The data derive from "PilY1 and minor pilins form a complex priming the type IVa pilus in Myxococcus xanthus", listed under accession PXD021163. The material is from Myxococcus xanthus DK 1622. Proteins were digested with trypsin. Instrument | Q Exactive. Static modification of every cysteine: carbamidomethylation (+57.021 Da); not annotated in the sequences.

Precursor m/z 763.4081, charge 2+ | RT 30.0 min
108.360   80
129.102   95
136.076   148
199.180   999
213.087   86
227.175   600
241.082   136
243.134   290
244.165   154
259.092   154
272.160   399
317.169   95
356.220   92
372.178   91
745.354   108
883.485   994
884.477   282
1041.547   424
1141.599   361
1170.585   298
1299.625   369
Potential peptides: {"ILEEGTPAEIAASPK": "90%"}
Modifications: none
Theoretical neutral mass: 1524.8035 Da
Mass error: -1.2 ppm
Matched intensity: 74%
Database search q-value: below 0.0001
Protein: Lipopolysaccharide export system ATP-binding protein LptB (MXAN_1060, Q1DDF2)
Position in protein: 217-231
Order not fixed by the main ion series: G5-T6, P7-S13, P14-K15
Fragment assignments: {"y1-H2O": 129.102, "a2": 199.180, "b2": 227.175, "internal EE-H2O": 241.082, "internal LE": 243.134, "y2": 244.165, "internal EE": 259.092, "b3": 356.220, "y9": 883.485, "y11": 1041.547, "y12": 1170.585, "y13": 1299.625}